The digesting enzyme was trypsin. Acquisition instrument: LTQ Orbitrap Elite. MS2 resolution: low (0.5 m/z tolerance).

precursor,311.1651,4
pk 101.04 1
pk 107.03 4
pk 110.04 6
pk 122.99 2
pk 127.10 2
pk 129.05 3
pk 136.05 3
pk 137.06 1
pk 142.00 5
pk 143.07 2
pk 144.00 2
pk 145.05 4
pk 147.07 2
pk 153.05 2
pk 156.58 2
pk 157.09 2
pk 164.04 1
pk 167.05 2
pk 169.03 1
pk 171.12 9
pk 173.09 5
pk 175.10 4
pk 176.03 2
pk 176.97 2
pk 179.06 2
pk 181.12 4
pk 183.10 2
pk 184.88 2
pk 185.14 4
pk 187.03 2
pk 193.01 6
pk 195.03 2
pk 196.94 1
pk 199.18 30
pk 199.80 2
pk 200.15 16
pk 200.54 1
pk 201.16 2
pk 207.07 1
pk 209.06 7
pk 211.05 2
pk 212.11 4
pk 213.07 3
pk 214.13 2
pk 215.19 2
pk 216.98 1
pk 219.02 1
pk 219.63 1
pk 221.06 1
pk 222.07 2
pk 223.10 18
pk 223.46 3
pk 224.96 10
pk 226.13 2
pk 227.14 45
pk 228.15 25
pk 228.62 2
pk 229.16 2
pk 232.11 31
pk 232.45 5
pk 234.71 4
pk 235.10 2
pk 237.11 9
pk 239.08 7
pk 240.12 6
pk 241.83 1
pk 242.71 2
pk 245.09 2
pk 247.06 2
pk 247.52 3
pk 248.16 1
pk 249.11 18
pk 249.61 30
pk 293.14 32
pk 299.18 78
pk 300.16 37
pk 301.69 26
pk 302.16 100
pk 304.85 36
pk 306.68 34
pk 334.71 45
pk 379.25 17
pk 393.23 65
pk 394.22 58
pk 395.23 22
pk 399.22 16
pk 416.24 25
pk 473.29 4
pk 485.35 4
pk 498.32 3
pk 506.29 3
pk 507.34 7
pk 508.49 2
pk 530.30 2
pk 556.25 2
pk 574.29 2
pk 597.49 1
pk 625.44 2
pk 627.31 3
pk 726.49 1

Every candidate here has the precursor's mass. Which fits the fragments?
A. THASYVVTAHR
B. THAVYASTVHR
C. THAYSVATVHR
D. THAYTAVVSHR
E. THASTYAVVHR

Best fit: D

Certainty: 99%
Fragment annotation: 110.04 [imm H], 136.05 [imm Y], 175.10 [y1], 237.11 [b4²⁺], 239.08 [b2], 249.61 [y4²⁺], 299.18 [y5²⁺], 306.68 [precursor-H2O⁴⁺], 334.71 [y6²⁺], 399.22 [y3], 473.29 [b4], 498.32 [y4], 574.29 [b5]